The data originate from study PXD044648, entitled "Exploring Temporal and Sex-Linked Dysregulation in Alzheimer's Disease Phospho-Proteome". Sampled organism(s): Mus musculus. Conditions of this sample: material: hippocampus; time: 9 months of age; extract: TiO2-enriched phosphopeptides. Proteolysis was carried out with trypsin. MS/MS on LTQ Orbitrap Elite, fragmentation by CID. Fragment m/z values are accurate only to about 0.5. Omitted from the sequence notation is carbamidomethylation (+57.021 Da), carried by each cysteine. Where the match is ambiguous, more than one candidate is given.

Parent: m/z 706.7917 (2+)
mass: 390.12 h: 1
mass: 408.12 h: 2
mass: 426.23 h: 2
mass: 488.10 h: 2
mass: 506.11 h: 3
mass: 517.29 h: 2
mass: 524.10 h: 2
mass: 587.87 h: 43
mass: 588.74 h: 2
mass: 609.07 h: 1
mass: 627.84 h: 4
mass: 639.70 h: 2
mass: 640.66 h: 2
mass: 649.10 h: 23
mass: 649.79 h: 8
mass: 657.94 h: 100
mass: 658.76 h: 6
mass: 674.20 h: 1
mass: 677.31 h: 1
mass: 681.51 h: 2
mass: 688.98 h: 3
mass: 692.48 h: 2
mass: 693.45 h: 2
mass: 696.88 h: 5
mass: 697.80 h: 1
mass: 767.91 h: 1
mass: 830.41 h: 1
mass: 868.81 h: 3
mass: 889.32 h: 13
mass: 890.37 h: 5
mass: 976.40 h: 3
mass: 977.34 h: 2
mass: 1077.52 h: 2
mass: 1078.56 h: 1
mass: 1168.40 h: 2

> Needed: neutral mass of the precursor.
Taking the proton mass 1.00728 off the m/z and then multiplying by 2 gives 1411.569 Da.

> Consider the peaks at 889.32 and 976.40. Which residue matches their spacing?
Spacing 87.08 -> serine (S), residue mass 87.03.

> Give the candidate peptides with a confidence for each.
S(+79.97)APTSPCDQELK
Assignment confidence: 98%

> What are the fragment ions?
426.23	b(5)-H3PO4+
506.11	b(5)-H2O+
517.29	y(4)+
587.87	y(10)++
657.94	p-H3PO4++
889.32	y(7)+
890.37	y(7)+ isotope
976.40	y(8)+
977.34	y(8)+ isotope
1168.40	b(11)-H3PO4+

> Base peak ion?
The m/z 657.94 peak is p-H3PO4++, meaning the whole peptide after loss of phosphoric acid.

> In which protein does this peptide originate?
Protein kinase C epsilon type (Prkce, P16054), residues 346 to 357.